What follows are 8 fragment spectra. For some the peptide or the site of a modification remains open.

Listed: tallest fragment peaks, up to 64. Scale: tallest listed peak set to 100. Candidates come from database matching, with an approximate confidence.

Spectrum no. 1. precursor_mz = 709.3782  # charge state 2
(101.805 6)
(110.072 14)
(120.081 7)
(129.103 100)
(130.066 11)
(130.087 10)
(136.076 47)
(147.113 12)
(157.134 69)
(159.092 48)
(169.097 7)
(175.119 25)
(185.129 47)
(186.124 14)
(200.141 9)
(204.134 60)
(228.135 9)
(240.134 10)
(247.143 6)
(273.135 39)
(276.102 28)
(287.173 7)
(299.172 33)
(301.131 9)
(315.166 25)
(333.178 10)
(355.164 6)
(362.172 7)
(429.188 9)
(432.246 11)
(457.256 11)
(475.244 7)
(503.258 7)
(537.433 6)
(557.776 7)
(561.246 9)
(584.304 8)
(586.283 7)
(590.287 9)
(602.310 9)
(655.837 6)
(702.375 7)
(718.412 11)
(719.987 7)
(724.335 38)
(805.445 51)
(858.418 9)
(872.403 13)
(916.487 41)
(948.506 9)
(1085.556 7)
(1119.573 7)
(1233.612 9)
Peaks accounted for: 129.103 [y1-H2O+]; 130.087 [y1-NH3+]; 147.113 [y1+]; 157.134 [a2+]; 159.092 [imm(W)]; 185.129 [b2+]; 186.124 [y2-H2O+]; 200.141 [int. LN-CO]; 204.134 [y2+]; 228.135 [int. LN]; 273.135 [int. NW-CO]; 287.173 [int. TGK]; 299.172 [b3+]; 301.131 [int. NW]; 315.166 [y3-H2O+]; 333.178 [y3+]; 429.188 [int. NWQ]; 432.246 [y4+]; 718.412 [y7+]; 805.445 [y8+]; 858.418 [b8+]; 916.487 [y9-NH3+]; 1119.573 [y10+]; 1233.612 [y11+]
Proposed sequence: ALNWQSTGKVEGK (almost certain)
Monoisotopic mass: 1416.7361 Da
Bond coverage: 9 of 12
Protein match: CAAX prenyl protease (NCU03637, Q7RVV7)
Position in protein: 429-441

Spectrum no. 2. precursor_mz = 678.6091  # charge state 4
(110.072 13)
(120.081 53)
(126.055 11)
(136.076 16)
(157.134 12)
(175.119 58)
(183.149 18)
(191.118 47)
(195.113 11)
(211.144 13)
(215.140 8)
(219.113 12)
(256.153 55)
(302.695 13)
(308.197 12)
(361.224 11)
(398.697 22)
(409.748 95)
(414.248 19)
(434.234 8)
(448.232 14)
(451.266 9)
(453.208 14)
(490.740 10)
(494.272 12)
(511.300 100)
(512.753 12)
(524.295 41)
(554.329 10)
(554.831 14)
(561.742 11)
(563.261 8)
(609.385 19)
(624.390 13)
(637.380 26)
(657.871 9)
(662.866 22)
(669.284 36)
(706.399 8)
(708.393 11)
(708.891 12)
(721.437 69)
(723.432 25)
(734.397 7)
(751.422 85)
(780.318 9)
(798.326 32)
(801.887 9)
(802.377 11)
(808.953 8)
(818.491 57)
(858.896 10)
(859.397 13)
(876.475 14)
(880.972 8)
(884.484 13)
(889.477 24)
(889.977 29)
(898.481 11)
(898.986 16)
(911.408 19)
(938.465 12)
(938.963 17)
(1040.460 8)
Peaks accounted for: 175.119 [y1+]; 183.149 [int. PL-CO]; 195.113 [int. PP]; 211.144 [int. PL]; 256.153 [y5++]; 308.197 [int. PPL]; 361.224 [y7++]; 409.748 [y8++]; 414.248 [y4+]; 451.266 [y9-H2O++]; 494.272 [y5-NH3+]; 511.300 [y5+]; 524.295 [b6+]; 609.385 [a7+]; 624.390 [y6+]; 637.380 [b7+]; 662.866 [b14-H3PO4++]; 721.437 [y7+]; 723.432 [a8+]; 734.397 [b8-NH3+]; 751.422 [b8+]; 818.491 [y8+]; 898.481 [b19-H3PO4++]; 898.986 [b19-H3PO4++ iso1]; 938.465 [b19-H2O++]; 938.963 [b19-NH3++]
Proposed sequence: RGPVGGINPPPGRS(+79.97)PTTATPPLPPAAR (more likely than not); alternatively RGPVGGINPPPGRSPTTAT(+79.97)PPLPPAAR (less likely)
The peaks do not settle the modification site.
Protein match: EF hand domain-containing protein (NCU09469, Q7SC12)
Position in protein: 243-269

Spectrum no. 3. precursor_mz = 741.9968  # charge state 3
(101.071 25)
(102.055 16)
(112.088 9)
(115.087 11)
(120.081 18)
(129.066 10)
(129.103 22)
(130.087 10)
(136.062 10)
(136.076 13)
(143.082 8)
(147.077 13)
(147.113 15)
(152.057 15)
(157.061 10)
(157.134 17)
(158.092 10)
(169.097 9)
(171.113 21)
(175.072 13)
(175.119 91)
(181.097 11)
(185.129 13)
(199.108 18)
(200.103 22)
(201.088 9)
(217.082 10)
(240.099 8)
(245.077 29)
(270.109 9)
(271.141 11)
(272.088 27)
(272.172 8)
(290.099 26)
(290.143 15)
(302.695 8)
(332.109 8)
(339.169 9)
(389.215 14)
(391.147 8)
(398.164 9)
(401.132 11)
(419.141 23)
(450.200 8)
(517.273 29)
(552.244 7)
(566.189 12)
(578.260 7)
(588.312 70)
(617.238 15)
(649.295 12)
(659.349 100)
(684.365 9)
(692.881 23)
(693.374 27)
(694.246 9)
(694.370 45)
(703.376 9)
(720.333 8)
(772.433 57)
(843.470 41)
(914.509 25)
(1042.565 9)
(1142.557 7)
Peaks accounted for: 101.071 [imm(Q)]; 102.055 [imm(E)]; 112.088 [imm(R-NH3)]; 115.087 [int. AA-CO]; 143.082 [int. AA]; 147.077 [a2+]; 157.061 [b2-H2O+]; 157.134 [int. AL-CO]; 158.092 [y1-NH3+]; 171.113 [int. PT-CO]; 175.072 [b2+]; 175.119 [y1+]; 181.097 [int. PT-H2O]; 185.129 [int. AL]; 199.108 [int. PT]; 200.103 [int. QA]; 201.088 [int. AE]; 217.082 [int. DE-CO]; 245.077 [int. DE]; 271.141 [int. QAA]; 272.088 [b3-H2O+]; 290.099 [b3+]; 290.143 [y2+]; 332.109 [int. SDE]; 389.215 [y3+]; 391.147 [a4+]; 401.132 [b4-H2O+]; 419.141 [b4+]; 517.273 [y4+]; 566.189 [int. PTS(+79.97)AE]; 588.312 [y5+]; 617.238 [b6+]; 659.349 [y6+]; 694.246 [int. PTS(+79.97)AEQ]; 772.433 [y7+]; 843.470 [y8+]; 914.509 [y9+]; 1042.565 [y10+]
Proposed sequence: SSDEPTPTS(+79.97)AEQAALAAQVDR (about even); alternatively SSDEPTPT(+79.97)SAEQAALAAQVDR (less likely); alternatively SSDEPT(+79.97)PTSAEQAALAAQVDR (less likely)
The peaks do not settle the modification site.
Protein match: Mitogen activated protein kinase kinase 2, variant (mek-2, V5INR7)
Position in protein: 367-387

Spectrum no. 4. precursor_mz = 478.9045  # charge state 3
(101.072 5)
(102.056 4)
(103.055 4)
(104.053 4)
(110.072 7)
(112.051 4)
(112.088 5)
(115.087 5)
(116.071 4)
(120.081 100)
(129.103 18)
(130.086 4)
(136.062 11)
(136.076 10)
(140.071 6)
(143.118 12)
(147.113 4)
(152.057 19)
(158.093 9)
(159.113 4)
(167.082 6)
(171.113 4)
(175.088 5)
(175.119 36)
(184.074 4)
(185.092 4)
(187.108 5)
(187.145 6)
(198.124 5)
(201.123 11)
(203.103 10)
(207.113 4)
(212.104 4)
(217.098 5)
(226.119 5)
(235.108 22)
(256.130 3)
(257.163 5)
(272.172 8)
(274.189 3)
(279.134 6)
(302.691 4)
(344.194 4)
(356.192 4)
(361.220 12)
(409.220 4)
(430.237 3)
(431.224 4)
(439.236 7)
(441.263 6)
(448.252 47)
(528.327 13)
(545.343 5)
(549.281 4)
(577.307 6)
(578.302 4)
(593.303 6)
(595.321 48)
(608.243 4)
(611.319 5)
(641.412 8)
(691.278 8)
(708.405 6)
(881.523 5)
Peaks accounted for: 112.088 [imm(R-NH3)]; 120.081 [imm(F)]; 158.093 [y1-NH3+]; 159.113 [int. SV-CO]; 175.119 [y1+]; 185.092 [int. TT-H2O]; 187.108 [int. SV]; 198.124 [b2-H3PO4+]; 203.103 [int. TT]; 207.113 [int. FS-CO]; 217.098 [int. FS-H2O]; 235.108 [int. FS]; 257.163 [y2-NH3+]; 274.189 [y2+]; 344.194 [y3-NH3+]; 356.192 [b4-H3PO4+]; 361.220 [y3+]; 430.237 [y4-H2O+]; 431.224 [y4-NH3+]; 448.252 [y4+]; 577.307 [y5-H2O+]; 595.321 [y5+]; 608.243 [b6-H2O+]; 708.405 [y6+]
Proposed sequence: KS(+79.97)SAATTLFSSVR (about even); alternatively KSSAAT(+79.97)TLFSSVR (less likely); alternatively KSS(+79.97)AATTLFSSVR (less likely); alternatively KSSAATT(+79.97)LFSSVR (less likely)
The peaks do not settle the modification site.
Protein match: Inheritance of peroxisomes protein 1 (NCU02359, Q7S4W7)
Position in protein: 532-544

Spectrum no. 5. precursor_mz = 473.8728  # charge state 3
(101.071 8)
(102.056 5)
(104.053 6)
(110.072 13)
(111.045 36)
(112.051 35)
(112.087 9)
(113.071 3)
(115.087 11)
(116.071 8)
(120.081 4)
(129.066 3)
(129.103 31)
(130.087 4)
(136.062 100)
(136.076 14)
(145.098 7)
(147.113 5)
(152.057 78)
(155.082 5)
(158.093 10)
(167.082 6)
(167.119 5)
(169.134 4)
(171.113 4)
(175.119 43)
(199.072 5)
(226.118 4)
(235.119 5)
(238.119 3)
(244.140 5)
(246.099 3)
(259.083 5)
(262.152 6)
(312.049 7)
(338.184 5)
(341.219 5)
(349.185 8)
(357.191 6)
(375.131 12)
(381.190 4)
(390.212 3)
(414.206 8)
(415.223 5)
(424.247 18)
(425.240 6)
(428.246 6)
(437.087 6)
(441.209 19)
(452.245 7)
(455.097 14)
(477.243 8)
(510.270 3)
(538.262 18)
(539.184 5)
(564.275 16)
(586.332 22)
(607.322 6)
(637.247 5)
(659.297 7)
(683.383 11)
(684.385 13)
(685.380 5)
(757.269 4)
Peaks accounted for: 101.071 [imm(Q)]; 104.053 [imm(M)]; 112.087 [imm(R-NH3)]; 158.093 [y1-NH3+]; 175.119 [y1+]; 244.140 [b2+]; 262.152 [y2+]; 349.185 [y3+]; 414.206 [b4-H3PO4+]; 441.209 [prec-H3PO4+++]; 477.243 [y4+]; 564.275 [y5+]; 659.297 [b6-H3PO4+]; 757.269 [b6+]
Proposed sequence: RSS(+79.97)TMNVSQSSR (about even); alternatively RSST(+79.97)MNVSQSSR (about even); alternatively RS(+79.97)STMNVSQSSR (less likely)
The peaks do not settle the modification site.
Protein match: E3 ubiquitin-protein ligase TOM1-like (B11B22.010, Q9P4Z1)
Position in protein: 323-334

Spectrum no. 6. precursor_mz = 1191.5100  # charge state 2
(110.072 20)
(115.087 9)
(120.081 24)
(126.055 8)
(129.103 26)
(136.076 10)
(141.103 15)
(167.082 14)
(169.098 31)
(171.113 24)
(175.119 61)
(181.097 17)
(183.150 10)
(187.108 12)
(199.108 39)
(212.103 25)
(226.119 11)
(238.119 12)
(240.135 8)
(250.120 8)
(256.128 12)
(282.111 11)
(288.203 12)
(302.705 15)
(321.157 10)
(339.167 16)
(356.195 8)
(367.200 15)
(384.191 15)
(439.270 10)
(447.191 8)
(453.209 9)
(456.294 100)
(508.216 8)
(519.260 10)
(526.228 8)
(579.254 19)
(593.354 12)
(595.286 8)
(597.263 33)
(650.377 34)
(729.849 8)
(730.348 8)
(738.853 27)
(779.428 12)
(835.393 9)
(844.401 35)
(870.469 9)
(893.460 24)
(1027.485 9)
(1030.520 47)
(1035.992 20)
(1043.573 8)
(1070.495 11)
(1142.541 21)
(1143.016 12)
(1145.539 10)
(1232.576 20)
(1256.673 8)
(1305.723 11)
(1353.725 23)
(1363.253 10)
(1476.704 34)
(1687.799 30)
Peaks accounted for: 110.072 [imm(H)]; 120.081 [imm(F)]; 141.103 [int. AP-CO]; 169.098 [int. AP]; 171.113 [int. PT-CO]; 175.119 [y1+]; 181.097 [int. PT-H2O]; 199.108 [int. PT]; 212.103 [int. PN]; 226.119 [int. GAP]; 238.119 [int. PTG-H2O]; 256.128 [int. PTG]; 288.203 [y2+]; 384.191 [int. PTGGA]; 439.270 [y4-NH3+]; 447.191 [int. PFSD]; 456.294 [y4+]; 526.228 [b7-H3PO4+]; 593.354 [y5+]; 597.263 [b8-H3PO4+]; 650.377 [y6+]; 729.849 [y13-H2O++]; 730.348 [y13-NH3++]; 738.853 [y13++]; 835.393 [y15-H2O++]; 844.401 [y15++]; 893.460 [y8+]; 1027.485 [y20-NH3++]; 1030.520 [y9+]; 1035.992 [y20++]; 1070.495 [y21-H3PO4++]; 1145.539 [y10+]; 1232.576 [y11+]; 1476.704 [y13+]; 1687.799 [y15+]
Proposed sequence: SGS(+79.97)PTGGAPNPFSDHNEGHPALR (highly likely); alternatively S(+79.97)GSPTGGAPNPFSDHNEGHPALR (less likely)
The peaks do not settle the modification site.
Monoisotopic mass: 2381.0186 Da
Bond coverage: 12 of 22
Protein match: Extracellular membrane protein CFEM domain-containing protein (NCU08681, Q7S8V4)
Position in protein: 380-402

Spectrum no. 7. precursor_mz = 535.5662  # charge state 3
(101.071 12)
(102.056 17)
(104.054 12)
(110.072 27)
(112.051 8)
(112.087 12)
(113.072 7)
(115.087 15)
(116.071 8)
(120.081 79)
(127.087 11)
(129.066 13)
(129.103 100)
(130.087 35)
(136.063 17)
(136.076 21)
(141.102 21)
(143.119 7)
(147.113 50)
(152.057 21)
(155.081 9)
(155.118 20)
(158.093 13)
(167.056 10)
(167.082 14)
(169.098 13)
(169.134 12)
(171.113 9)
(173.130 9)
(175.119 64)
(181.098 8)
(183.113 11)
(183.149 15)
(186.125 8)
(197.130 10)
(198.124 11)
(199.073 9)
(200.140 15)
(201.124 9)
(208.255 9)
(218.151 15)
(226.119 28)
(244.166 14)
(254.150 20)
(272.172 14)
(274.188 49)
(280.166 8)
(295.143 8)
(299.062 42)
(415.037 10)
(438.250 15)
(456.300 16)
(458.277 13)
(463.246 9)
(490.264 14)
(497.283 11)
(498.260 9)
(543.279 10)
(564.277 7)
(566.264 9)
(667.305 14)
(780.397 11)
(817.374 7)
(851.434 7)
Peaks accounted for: 102.056 [imm(E)]; 112.087 [imm(R-NH3)]; 120.081 [imm(F)]; 158.093 [y1-NH3+]; 175.119 [y1+]; 226.119 [b2-H2O+]; 274.188 [y2+]; 490.264 [y4+]; 543.279 [b5+]; 817.374 [y7-H3PO4+]
Proposed sequence: KDDLAFDT(+79.97)ETDVR (highly likely)
Monoisotopic mass: 1603.6767 Da
Bond coverage: 4 of 12
Protein match: Frequency clock protein (frq, P19970)
Position in protein: 908-920

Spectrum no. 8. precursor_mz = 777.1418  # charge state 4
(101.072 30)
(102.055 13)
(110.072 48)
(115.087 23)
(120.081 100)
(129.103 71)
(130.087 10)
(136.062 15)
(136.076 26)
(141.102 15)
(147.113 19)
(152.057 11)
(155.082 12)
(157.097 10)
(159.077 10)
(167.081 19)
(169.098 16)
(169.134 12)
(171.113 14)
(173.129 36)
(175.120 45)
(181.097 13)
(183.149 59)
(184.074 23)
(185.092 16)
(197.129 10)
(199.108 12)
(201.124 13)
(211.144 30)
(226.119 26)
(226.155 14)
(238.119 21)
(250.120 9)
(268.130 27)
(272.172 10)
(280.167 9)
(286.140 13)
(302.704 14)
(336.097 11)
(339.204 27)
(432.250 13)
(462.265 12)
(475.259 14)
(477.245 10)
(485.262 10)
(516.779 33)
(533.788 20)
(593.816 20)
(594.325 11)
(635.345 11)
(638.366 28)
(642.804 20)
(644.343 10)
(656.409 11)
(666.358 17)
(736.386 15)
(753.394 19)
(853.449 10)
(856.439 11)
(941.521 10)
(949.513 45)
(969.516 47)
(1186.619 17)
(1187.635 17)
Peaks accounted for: 101.072 [imm(Q)]; 102.055 [imm(E)]; 110.072 [imm(H)]; 120.081 [imm(F)]; 141.102 [b3-H2O++]; 175.120 [y1+]; 268.130 [int. PST-H2O]; 286.140 [int. PST]; 336.097 [int. PGT(+79.97)]; 339.204 [int. PIQ]; 475.259 [y8++]; 485.262 [b9++]; 516.779 [y9-H3PO4++]; 533.788 [b10++]; 593.816 [y11-H3PO4++]; 638.366 [y5+]; 642.804 [y11++]; 644.343 [y12-H3PO4++]; 736.386 [y14-H3PO4++]; 753.394 [y6+]; 856.439 [b8+]; 941.521 [a9+]; 949.513 [y8+]; 969.516 [b9+]; 1186.619 [y11-H3PO4+]
Proposed sequence: KLGHSEFGLPIQSAAPSTPGT(+79.97)PVDSTFKR (highly likely)
Monoisotopic mass: 3104.5332 Da
Bond coverage: 8 of 28
Protein match: Acetyl-CoA carboxylase (NCU08535, Q7SBL5)
Position in protein: 1133-1161

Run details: This sample is of Neurospora crassa origin. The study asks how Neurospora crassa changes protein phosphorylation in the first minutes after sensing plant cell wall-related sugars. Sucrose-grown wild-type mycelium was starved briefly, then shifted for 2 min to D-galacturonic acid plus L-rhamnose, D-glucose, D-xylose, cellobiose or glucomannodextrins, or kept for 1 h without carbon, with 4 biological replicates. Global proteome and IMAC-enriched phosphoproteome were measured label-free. Enzyme used for proteolysis: trypsin. Instrument = Q Exactive.